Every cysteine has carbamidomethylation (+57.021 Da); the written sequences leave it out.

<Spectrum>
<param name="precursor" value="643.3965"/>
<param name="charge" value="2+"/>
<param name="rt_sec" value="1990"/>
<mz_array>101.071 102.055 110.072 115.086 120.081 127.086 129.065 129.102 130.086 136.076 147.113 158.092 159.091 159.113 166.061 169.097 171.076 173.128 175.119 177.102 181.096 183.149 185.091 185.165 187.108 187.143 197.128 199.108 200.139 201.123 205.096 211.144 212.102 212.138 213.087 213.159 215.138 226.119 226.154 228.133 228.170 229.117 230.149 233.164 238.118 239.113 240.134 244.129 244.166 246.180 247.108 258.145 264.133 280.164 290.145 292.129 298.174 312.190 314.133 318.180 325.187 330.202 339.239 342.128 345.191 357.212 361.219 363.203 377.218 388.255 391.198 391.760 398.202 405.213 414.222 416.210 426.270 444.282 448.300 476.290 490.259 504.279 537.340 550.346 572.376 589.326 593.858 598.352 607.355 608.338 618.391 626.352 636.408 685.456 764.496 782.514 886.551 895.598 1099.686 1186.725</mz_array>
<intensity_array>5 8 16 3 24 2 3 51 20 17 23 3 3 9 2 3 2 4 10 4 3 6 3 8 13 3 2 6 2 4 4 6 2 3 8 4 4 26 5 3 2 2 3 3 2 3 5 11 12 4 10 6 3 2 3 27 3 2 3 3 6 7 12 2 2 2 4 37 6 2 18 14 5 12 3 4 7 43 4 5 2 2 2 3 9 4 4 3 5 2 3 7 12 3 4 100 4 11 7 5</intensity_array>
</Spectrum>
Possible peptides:
1) VSGFIPLKPTVK (confidence 99%)
Formula: C62H104N14O15; Calculated mass: 1284.7806 Da; Bonds covered: 10 of 11; Measured neutral mass: 1284.778 Da; Specificity: one end was not made by the enzyme
Peak assignments: immonium F = 120.081, y1-H2O = 129.102, y1-NH3 = 130.086, y1 = 147.113, a2 = 159.113, b2-H2O = 169.097, internal TV-CO = 173.128, internal GF-CO = 177.102, internal PT-H2O = 181.096, internal IP-CO = 183.149, b2 = 187.108, internal PT = 199.108, internal TV = 201.123, internal GF = 205.096, internal IP = 211.144, b3-H2O = 226.119, internal KP = 226.154, y2-H2O = 228.170, b3 = 244.129, y2 = 246.180, internal PTV-H2O = 280.164, internal SGF = 292.129, internal PTV = 298.174, internal GFI = 318.180, y3-NH3 = 330.202, internal PLK = 339.239, a4 = 363.203, b4 = 391.198, y7 2+ = 391.760, internal SGFI = 405.213, y4-H2O = 426.270, y4 = 444.282, y8 2+ = 448.300, a5 = 476.290, b5 = 504.279, internal PLKPT = 537.340, y10 2+ = 550.346, y5 = 572.376, y11 2+ = 593.858, internal PLKPTV = 636.408, y6 = 685.456, y7-H2O = 764.496, y7 = 782.514, y8 = 895.598, y10 = 1099.686, y11 = 1186.725

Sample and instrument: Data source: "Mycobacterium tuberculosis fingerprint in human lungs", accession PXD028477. The study's record names Homo sapiens and Mycobacterium tuberculosis H37Rv. Sample conditions: material: exhaled breath condensate; extract: total protein, trypsin digest. Peptides were produced with trypsin as the protease. The data come from Q Exactive HF-X.